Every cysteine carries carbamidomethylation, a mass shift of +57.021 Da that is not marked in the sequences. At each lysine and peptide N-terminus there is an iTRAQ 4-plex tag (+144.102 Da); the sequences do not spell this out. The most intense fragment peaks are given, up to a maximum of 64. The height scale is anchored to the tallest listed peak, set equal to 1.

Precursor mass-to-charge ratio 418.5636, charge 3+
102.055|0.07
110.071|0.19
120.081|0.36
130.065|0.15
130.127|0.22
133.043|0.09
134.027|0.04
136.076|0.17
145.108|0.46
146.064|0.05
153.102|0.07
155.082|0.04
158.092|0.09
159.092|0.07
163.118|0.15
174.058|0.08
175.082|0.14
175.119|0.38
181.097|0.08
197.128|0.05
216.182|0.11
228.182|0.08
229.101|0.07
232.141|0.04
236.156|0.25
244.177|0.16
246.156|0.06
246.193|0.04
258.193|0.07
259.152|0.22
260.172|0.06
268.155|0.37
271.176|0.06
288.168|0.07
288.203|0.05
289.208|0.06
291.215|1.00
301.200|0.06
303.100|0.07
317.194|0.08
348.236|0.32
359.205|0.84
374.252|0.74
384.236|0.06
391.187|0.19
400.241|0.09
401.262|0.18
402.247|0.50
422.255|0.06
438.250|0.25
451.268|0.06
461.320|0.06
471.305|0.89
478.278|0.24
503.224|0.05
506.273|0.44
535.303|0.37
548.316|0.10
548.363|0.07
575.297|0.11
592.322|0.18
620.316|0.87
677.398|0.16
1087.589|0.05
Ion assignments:
291.215	y1
438.250	y2
535.303	y3
268.155	y3(2+)
244.177	b1
359.205	b2
506.273	b3
620.316	b4
374.252	y2-64
471.305	y3-64
236.156	y3-64(2+)
216.182	a1
478.278	a3
592.322	a4
120.081	immonium F
145.108	cleaved tag
Likeliest peptide: VDFNVPM[Oxidation]K
How sure: confident, 99%
Next best: none found
Elemental formula: C51[13C]6H92N12[15N]2O15S | Monoisotopic mass: 1252.6729 Da | Intensity explained: 59% | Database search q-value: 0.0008 | Precursor neutral mass: 1252.669 Da | Order taken from the database: none

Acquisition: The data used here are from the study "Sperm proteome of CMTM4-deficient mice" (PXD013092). Biological source: Mus musculus. Conditions of this sample: material: sperm; itraq mix: Cmtm4 knockout and wild type. Digestion of the proteins employed trypsin. MS used: Q Exactive.